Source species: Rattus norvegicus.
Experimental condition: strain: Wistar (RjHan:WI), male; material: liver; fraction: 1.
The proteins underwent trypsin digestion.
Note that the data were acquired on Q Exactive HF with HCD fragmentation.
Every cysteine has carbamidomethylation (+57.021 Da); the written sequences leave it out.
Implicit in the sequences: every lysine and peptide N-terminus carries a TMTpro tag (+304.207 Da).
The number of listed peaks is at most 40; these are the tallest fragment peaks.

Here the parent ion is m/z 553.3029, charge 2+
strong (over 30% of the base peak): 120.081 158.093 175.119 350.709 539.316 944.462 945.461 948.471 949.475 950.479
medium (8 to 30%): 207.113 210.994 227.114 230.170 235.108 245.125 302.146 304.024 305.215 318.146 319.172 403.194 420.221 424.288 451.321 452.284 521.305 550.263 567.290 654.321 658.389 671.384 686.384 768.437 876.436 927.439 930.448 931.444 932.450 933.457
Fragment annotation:
175.12 y1 +R
420.22 y4 +ASS
567.29 y5 +F
654.32 y6 +S
452.28 b1 +F
539.32 b2 +S
686.38 b3 +F
158.09 y1-NH3
245.13 y2-NH3
403.19 y4-NH3
550.26 y5-NH3
521.31 b2-H2O
424.29 a1
658.39 a3
207.11 SF-CO internal
235.11 SF internal
120.08 immonium F
305.22 intact tag
Sequence: FSFASSR (0.55); alternatively FFSASSR (0.20)
Precursor neutral mass: 1104.591 Da